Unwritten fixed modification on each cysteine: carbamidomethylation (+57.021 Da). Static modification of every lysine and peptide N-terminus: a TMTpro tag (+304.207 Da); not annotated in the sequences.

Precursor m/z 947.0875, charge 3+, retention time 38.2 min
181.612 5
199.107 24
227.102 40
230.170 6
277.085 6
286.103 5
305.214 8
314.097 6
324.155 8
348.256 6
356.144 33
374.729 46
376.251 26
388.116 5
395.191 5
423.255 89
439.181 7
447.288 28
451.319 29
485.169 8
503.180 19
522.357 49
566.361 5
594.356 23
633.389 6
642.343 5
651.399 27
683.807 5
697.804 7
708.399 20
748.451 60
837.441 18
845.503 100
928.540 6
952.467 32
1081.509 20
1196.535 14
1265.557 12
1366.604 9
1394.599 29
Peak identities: y5 = 845.503 | y5++ = 423.255 | y4 = 748.451 | y2 = 522.357 | y4++ = 374.729 | int(EP) = 227.102 | int(EPE) = 356.144 | b6 = 952.467 | y1 = 451.319 | b10-H3PO4 = 1394.599 | b2 = 447.288 | y3 = 651.399 | b1 = 376.251 | int(EP-CO) = 199.107 | b3 = 594.356 | b7 = 1081.509 | b4 = 708.399 | int(PEEM(ox)) = 503.180 | b5 = 837.441 | b8 = 1196.535 | b9-H3PO4 = 1265.557 | cleaved tag = 305.214 | int(PPE) = 324.155 | a1 = 348.256 | y3-H2O = 633.389 | int(EM(ox)) = 277.085 | y6-CH4SO = 928.540 | a3 = 566.361 | int(PPEA) = 395.191
Match: AAFNEDEDS(ph)EPEEM(ox)PPEAK 99%
Modifications: phosphorylation on S9 and oxidation on M14; Elemental formula: C105[13C]14H182N23[15N]4O48PS; Intensity explained: 92%; Backbone bonds with an ion: 13 of 18; From protein: PEST proteolytic signal-containing nuclear protein (PCNP, Q8WW12); Residues: 111-129; Observed mass: 2838.241 Da; Peptide ends: one end was not made by the enzyme

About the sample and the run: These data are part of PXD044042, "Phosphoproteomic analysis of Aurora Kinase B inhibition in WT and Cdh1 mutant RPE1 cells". Sample species: Homo sapiens. Proteins were subjected to digestion with trypsin. The mass spectrometer used was Orbitrap Eclipse, with HCD as the fragmentation method.